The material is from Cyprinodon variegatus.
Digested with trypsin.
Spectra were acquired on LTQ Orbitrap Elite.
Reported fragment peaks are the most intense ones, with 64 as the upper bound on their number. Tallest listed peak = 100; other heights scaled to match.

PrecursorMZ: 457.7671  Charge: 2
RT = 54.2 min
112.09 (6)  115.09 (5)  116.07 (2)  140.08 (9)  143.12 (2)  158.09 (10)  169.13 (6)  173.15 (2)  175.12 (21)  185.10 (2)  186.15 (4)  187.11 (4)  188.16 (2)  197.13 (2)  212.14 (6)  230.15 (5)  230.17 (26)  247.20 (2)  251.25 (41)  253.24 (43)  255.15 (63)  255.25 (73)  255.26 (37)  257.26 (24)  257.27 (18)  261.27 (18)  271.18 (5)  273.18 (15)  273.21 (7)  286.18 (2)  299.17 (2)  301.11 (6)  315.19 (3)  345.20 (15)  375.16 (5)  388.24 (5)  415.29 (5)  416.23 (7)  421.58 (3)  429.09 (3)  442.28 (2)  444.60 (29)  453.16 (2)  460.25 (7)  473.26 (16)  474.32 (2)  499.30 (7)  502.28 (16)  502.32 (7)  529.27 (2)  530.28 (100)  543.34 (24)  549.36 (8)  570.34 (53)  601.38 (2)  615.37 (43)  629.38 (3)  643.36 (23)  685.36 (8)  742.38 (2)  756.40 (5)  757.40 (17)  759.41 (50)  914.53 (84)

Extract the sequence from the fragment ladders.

Precursor m/z = 457.7671, charge = 2+, neutral mass = 913.520 Da.

Starting from water plus a proton (19.018), the y series reads from the C-terminus:
y1 175.12: +156.10 = R
y? 442.28: +267.16 = an unread stretch
y? 499.30: +57.02 = G
y? 570.34: +71.04 = A
From the last y ion up to MH+: 344.19 = D with the terminal +229.16

Reading the b ions from the N-terminus, with a proton (1.007) as the start:
b1 345.20: +344.19 = D with the terminal +229.16
b2 416.23: +71.03 = A
b3 473.26: +57.03 = G
b4 530.28: +57.02 = G
b5 643.36: +113.08 = L/I
MH+ - H2O - last b ion: 253.16 = a gap that may be P + R (this step gives no order)

From b 643.36, y 175.12 and the neutral mass: 97.05 = P

Assigned peptide (+229.16)-DAGGIPR, theoretical mass 913.518 Da. Note that the steps do not separate L from I.

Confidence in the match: 0.99
Annotated peaks:
530.28	b4
914.53	prec
255.15	y2-17
570.34	y6
615.37	a5
230.17	tag ion
643.36	b5
175.12	y1
502.28	a4
473.26	b3
345.20	b1
158.09	y1-17
499.30	y5
416.23	b2
112.09	imm(R-17)
388.24	a2
442.28	y4
299.17	internal AGGI